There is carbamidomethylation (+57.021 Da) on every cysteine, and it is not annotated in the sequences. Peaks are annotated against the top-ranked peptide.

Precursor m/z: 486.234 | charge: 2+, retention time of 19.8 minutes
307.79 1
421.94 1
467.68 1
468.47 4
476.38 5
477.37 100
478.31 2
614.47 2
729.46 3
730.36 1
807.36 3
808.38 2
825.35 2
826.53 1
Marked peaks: 807.36 b7-18, 729.46 y6, 614.47 y5, 808.38 b7-18 M+1, 730.36 y6 M+1
ID: ELDHCAVK
Confidence in the match: firm, 99%
Runners-up: none in contention
Modified residues: only the fixed ones | Molecular formula: C40H66N12O14S | Calculated monoisotopic mass: 970.4542 Da | Matched intensity: 9% | Source protein: S-ribosylhomocysteine lyase (luxS, A0A7V9Z4H5) | Taxon: Thermaerobacillus caldiproteolyticus | Measured neutral mass: 970.453 Da | Cleavage: one end was not made by the enzyme

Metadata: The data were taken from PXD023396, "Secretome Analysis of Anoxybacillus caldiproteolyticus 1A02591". Sampled organism(s): Thermaerobacillus caldiproteolyticus. Experimental condition: strain: 1A02591; material: culture supernatant (secretome); medium: casein medium (0.3% casein, 0.2% yeast extract, artificial seawater, pH 7.5); time: 12 h growth at 55°C; extract: TCA/acetone precipitated proteins, trypsin digest; genome: JAEILW000000000. The proteins had been digested by trypsin. Instrument: LTQ Orbitrap Elite; fragmentation: CID. Fragment tolerance: 0.5 m/z.